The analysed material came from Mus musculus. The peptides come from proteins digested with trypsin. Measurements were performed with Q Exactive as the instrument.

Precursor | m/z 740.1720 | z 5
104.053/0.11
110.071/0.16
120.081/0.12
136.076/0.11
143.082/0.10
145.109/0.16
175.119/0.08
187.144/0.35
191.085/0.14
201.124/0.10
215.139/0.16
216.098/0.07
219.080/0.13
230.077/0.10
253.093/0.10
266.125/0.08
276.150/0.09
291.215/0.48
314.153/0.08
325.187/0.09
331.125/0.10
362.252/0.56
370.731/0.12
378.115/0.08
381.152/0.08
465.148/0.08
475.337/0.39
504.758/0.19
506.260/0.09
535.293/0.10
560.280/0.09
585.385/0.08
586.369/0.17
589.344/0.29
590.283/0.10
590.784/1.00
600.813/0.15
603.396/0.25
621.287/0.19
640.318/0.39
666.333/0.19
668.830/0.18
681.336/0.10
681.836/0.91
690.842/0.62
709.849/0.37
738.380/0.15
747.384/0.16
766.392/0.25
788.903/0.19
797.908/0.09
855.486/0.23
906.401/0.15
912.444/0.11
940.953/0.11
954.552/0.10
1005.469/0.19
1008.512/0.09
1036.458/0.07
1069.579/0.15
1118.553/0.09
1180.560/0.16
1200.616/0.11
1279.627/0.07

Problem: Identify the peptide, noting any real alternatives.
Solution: (itraq4)-MMVDK(itraq4)DGDVTITNDGATILSMMDVDHQIAK(itraq4), probability 99%

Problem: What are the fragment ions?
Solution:
m/z 104.053: M immonium
m/z 110.071: H immonium
m/z 145.109: whole tag
m/z 187.144: int TI-CO
m/z 191.085: int SM-CO
m/z 201.124: int VT
m/z 215.139: int TI
m/z 216.098: int TN
m/z 219.080: int SM
m/z 230.077: int ND
m/z 253.093: int DH
m/z 266.125: int HQ
m/z 276.150: b1
m/z 291.215: y1
m/z 331.125: int TND
m/z 362.252: y2
m/z 370.731: y5(2+)
m/z 378.115: int MMD
m/z 381.152: int DHQ
m/z 465.148: int SMMD
m/z 475.337: y3
m/z 504.758: b6(2+)
m/z 506.260: b3
m/z 535.293: y8(2+)
m/z 560.280: int DK(itraq4)DG
m/z 585.385: y4-H2O
m/z 586.369: y4-NH3
m/z 590.784: b8(2+)
m/z 600.813: y9(2+)
m/z 603.396: y4
m/z 621.287: b4
m/z 640.318: b9(2+)
m/z 666.333: y10(2+)
m/z 681.836: b10-H2O(2+)
m/z 690.842: b10(2+)
m/z 709.849: y11(2+)
m/z 738.380: b11-H2O(2+)
m/z 747.384: b11(2+)
m/z 766.392: y12(2+)
m/z 788.903: b12-H2O(2+)
m/z 797.908: b12(2+)
m/z 855.486: y6
m/z 912.444: b14(2+)
m/z 940.953: b15(2+)
m/z 954.552: y7
m/z 1008.512: b6
m/z 1069.579: y8
m/z 1180.560: b8
m/z 1200.616: y9
m/z 1279.627: b9